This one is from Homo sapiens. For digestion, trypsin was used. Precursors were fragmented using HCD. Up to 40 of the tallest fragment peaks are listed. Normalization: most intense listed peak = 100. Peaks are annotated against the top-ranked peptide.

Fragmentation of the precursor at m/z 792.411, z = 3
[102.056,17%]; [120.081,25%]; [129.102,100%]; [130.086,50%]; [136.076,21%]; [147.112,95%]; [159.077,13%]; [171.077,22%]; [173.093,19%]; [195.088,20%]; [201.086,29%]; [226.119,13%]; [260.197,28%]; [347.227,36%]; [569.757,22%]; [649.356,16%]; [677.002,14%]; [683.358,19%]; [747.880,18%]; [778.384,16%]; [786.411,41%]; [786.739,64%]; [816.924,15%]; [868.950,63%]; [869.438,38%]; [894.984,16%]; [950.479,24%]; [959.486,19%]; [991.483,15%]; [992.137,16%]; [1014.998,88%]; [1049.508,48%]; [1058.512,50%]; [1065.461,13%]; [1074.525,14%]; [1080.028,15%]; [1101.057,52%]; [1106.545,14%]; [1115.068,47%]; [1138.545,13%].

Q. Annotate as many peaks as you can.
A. [(147.112, "y1"), (260.197, "y2"), (347.227, "y3"), (1138.545, "y10"), (816.924, "y14 2+"), (894.984, "y15 2+"), (683.358, "b12 2+"), (747.880, "b13 2+"), (868.950, "b15 2+"), (950.479, "b16 2+"), (1014.998, "b17 2+"), (1058.512, "b18 2+"), (1115.068, "b19 2+"), (129.102, "y1-H2O"), (130.086, "y1-NH3"), (1080.028, "y18-NH3 2+"), (1049.508, "b18-H2O 2+"), (1106.545, "b19-NH3 2+"), (786.411, "parent-H2O 3+"), (786.739, "parent-NH3 3+"), (173.093, "internal AE-CO"), (201.086, "internal AE"), (226.119, "internal PQ"), (102.056, "Imm-E"), (136.076, "Imm-Y")]

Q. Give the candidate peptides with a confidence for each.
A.
1. AKEEERPQIRGAELEYESLK: almost certain, 98%

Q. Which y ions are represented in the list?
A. y1, y2, y3, y10, y14 and y15.

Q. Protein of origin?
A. Unconventional myosin-Va (MYO5A, Q9Y4I1), residues 1188 to 1207.

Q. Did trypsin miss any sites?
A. 2, after K2 and R10.